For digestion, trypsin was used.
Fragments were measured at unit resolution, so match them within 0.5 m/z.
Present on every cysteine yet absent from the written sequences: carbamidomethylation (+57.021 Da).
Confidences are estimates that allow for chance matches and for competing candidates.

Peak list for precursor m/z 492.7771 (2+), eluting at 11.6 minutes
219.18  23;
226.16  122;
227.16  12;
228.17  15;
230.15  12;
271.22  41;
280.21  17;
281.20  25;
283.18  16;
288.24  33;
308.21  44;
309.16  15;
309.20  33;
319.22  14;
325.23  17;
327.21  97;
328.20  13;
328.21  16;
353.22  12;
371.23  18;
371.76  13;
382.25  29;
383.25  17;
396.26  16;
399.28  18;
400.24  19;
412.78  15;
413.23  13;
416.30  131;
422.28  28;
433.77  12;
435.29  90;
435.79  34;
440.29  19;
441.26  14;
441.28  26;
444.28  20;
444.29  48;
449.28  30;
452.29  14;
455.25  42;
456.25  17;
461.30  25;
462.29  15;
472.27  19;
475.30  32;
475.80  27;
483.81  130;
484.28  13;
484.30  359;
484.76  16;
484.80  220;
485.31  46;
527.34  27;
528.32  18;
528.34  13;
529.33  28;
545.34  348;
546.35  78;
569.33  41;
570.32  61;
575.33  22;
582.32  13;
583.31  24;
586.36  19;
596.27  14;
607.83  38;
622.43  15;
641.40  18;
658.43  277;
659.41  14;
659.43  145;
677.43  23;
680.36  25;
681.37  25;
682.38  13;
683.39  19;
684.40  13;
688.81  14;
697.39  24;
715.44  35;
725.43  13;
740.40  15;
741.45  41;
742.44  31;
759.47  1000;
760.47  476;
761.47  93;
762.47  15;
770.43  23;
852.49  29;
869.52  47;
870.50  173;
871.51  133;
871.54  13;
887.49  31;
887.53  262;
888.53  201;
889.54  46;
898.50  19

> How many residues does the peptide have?
Residues: 8.

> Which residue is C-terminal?
Arginine, symbol R.

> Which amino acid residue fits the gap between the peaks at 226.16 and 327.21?
The two peaks differ by 101.05; this matches threonine (T), residue mass 101.05.

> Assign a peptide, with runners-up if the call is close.
PQTIEQLR (0.99)

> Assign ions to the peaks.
{"b2": 226.16, "y2-NH3": 271.22, "y2": 288.24, "b3": 327.21, "y3": 416.30, "b4-H2O": 422.28, "y7-H2O^2": 435.29, "y7^2": 444.29, "p-H2O^2": 483.81, "y4-H2O": 527.34, "y4": 545.34, "y4 iso1": 546.35, "b5": 569.33, "y5": 658.43, "y5 iso1": 659.41, "b6-NH3": 680.36, "b6": 697.39, "y6-H2O": 741.45, "y6": 759.47, "y6 iso1": 760.47, "y7-H2O": 869.52, "y7-NH3": 870.50, "y7": 887.53}

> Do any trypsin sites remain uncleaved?
No, none.

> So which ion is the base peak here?
m/z 759.47 is identified as y6, representing the last 6 residues (TIEQLR), charge 1+.

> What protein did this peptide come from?
GTP-binding protein RHO1 (RHO1, P06780), residues 130 to 137.

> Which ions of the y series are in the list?
y2, y3, y4, y5, y6 and y7.